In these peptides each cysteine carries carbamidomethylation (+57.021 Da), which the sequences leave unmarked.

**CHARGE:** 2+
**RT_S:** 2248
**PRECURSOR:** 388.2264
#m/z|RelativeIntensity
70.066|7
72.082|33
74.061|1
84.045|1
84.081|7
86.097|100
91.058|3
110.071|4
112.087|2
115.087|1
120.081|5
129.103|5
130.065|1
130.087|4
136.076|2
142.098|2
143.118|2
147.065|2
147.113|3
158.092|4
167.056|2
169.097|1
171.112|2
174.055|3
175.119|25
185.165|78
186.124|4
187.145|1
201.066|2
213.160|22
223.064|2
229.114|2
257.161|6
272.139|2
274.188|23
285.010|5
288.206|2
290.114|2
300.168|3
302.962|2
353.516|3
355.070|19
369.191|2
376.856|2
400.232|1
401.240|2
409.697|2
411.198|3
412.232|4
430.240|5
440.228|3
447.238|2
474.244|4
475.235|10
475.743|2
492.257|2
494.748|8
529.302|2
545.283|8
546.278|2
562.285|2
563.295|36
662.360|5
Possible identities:
1. LVYPGAR, highly likely, 95%
Mods: none
Calculated monoisotopic mass: 774.4388 Da
Precursor mass error: -0.7 ppm
Bond coverage: 4 of 6
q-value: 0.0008
From protein: Bacteriophytochrome (Phytochrome-like protein) (FRAAL5334, Q0REY5)
Residues: 513-519
Stretches of unproven order: P4-A6
Marked peaks: 70.066 [imm. P] | 72.082 [imm. V] | 86.097 [imm. L/I] | 112.087 [imm. R-NH3] | 136.076 [imm. Y] | 158.092 [y1-NH3] | 175.119 [y1] | 185.165 [a2] | 213.160 [b2] | 400.232 [y4] | 563.295 [y5] | 662.360 [y6]

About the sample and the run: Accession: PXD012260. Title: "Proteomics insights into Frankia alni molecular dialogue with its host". Derived from Frankia alni ACN14a. Recorded for this sample: strain: ACN14a. Enzyme: trypsin. Mass spectrometer used: Q Exactive.